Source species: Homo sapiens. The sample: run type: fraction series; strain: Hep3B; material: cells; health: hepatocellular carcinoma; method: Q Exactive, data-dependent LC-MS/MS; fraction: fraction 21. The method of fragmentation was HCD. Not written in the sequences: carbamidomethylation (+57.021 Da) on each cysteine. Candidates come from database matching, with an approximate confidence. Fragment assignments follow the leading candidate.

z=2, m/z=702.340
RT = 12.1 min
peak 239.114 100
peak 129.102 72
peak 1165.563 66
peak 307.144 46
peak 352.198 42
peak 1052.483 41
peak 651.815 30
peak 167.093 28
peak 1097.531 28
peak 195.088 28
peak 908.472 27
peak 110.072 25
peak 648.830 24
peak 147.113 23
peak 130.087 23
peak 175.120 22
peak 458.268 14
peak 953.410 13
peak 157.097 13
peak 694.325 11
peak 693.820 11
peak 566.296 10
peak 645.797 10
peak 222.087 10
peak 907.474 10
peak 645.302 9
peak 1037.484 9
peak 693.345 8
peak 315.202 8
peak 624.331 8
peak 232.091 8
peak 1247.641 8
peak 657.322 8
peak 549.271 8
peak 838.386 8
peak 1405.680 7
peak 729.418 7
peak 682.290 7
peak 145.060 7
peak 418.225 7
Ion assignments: 147.113 y1+ +K, 307.144 y2+ +C, 682.290 y5+ +PYD, 838.386 y6+ +R, 953.410 y7+ +D, 1052.483 y8+ +V, 1165.563 y9+ +L, 651.815 y10++ +H, 239.114 b2+ +TH, 352.198 b3+ +L, 566.296 b5+ +VD, 1097.531 b9+, 549.271 b9++, 129.102 y1-H2O+, 130.087 y1-NH3+, 693.820 p-NH3++, 110.072 imm H, 694.325 p-NH3++ isotope
Rank 1: THLVDRPYDCK (high)
Modifications: only the fixed ones | Formula: C60H94N18O19S | Intensity explained: 67% | Protein: Zinc finger and SCAN domain-containing protein 21 (ZSCAN21, Q9Y5A6)